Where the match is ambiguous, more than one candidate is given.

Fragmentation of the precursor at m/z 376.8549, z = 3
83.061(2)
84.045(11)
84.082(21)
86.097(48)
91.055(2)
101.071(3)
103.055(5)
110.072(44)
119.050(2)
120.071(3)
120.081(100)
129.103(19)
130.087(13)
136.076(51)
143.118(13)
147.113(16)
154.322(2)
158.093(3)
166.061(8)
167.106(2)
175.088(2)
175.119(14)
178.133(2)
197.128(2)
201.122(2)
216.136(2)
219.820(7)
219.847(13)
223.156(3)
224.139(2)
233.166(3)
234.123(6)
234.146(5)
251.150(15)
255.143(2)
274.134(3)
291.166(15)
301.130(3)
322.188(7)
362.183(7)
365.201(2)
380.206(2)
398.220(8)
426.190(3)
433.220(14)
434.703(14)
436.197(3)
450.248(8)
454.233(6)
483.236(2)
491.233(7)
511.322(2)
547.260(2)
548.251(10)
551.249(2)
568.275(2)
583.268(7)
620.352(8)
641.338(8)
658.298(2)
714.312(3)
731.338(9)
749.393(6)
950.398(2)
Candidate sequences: {"FLHYNYGSK": 0.99}
Modifications: none
Chemical formula: C54H73N13O14
Calculated mass: 1127.5400 Da
Share of listed intensity explained: 67%
Taxon: Drosophila melanogaster
Precursor neutral mass: 1127.543 Da
Peak identities:
84.08,immonium K-NH3
86.10,immonium L/I
110.07,immonium H
120.08,immonium F
129.10,y1-H2O
130.09,y1-NH3
136.08,immonium Y
147.11,y1
216.14,y2-H2O
223.16,int(LH-CO)
233.17,a2
234.15,y2
251.15,int(LH)
291.17,y3
301.13,int(HY)
380.21,b3-H2O
398.22,b3
426.19,y7-NH3²⁺
434.70,y7²⁺
454.23,y4
551.25,y5-NH3
568.28,y5
658.30,b5-NH3
714.31,y6-NH3
731.34,y6

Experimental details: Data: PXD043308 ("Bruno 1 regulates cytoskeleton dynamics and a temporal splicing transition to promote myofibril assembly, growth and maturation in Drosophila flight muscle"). Organism: Drosophila melanogaster. Recorded for this sample: material: flight muscle. Proteins were cut into peptides with trypsin. Measured on Q Exactive HF (HCD).